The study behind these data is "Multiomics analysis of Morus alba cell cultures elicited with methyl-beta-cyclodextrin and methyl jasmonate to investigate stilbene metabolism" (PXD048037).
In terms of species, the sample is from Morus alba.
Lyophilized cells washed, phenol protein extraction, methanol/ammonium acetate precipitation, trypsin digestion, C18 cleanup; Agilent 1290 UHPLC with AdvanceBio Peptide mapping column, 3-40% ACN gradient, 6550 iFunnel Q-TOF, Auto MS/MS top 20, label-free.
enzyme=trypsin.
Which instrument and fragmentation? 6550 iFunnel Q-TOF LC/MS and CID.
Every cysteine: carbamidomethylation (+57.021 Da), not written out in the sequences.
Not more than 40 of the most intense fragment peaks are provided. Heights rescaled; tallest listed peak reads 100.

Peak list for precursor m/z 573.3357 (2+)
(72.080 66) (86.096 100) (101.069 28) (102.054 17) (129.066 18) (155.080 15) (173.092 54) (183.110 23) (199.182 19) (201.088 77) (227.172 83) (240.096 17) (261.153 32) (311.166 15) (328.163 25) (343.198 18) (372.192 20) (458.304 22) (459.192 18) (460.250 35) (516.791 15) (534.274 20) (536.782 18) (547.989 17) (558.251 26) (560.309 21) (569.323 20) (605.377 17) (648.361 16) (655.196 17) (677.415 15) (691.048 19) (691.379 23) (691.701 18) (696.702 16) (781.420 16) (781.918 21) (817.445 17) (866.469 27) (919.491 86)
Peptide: ILQDAFAVLR
Assignment confidence: 90%
PTMs: none | Formula: C53H88N14O14 | Monoisotopic mass: 1144.6604 Da | Error: -3.1 ppm | Cleavages seen: 4 of 9 | Observed mass: 1144.657 Da
Labelled peaks:
458.304	y_4
605.377	y_5
919.491	y_8
460.250	y_8^2
516.791	y_9^2
227.172	b_2
199.182	a_2
72.080	Imm-V
86.096	Imm-L/I
101.069	Imm-Q